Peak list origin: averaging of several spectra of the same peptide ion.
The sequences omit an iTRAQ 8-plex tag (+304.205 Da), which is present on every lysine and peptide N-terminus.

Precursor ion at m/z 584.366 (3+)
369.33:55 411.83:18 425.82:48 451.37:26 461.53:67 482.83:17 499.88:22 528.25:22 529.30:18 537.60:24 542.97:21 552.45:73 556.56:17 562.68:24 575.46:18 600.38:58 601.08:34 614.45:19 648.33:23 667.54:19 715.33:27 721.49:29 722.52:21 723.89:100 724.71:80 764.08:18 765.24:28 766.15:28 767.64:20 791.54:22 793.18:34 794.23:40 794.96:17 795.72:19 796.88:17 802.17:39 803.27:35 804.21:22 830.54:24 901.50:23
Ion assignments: 552.45 y2 +TK, 667.54 y3 +D, 830.54 y4 +Y, 901.50 y5 +A, 369.33 b1++ +K, 425.82 b2++ +I, 461.53 b3++ +A, 542.97 b4++ +Y, 600.38 b5++ +D, 451.37 y1 or y5++
Candidate sequences: {"KIAYDTK": "99%"}
Mods: only the fixed ones | Matched intensity: 33% | Bond coverage: 5 of 6

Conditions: Organism: Arabidopsis thaliana. The technique used to fragment the peptides was CID. Fragment tolerance: 0.5 m/z.